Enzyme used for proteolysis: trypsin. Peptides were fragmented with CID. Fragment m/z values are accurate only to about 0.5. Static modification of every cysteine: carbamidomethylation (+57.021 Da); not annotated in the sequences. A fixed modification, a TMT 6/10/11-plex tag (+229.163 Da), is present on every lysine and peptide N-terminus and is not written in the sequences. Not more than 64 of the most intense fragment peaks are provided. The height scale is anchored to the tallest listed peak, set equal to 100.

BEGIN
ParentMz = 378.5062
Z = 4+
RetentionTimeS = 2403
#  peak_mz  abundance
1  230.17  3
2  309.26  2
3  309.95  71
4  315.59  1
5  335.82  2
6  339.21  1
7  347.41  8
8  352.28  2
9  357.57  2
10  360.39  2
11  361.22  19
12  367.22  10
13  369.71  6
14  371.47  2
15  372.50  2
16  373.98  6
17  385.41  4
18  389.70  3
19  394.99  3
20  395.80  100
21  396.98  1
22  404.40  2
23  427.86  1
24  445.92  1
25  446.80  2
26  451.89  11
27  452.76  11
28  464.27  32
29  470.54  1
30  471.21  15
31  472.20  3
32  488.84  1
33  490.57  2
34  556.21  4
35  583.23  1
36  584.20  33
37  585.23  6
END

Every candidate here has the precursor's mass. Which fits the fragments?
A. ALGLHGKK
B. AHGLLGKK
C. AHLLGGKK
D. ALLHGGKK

A
Matched b and y ions by option: 10 for A, 7 for B, 5 for C and 5 for D.

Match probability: 0.98
Assigned peaks: 395.80 (y3++), 309.95 (y4+++), 584.20 (b4+), 464.27 (y4++), 361.22 (b5++), 471.21 (b3+), 585.23 (b4+ 13C), 389.70 (b6++), 472.20 (b3+ 13C)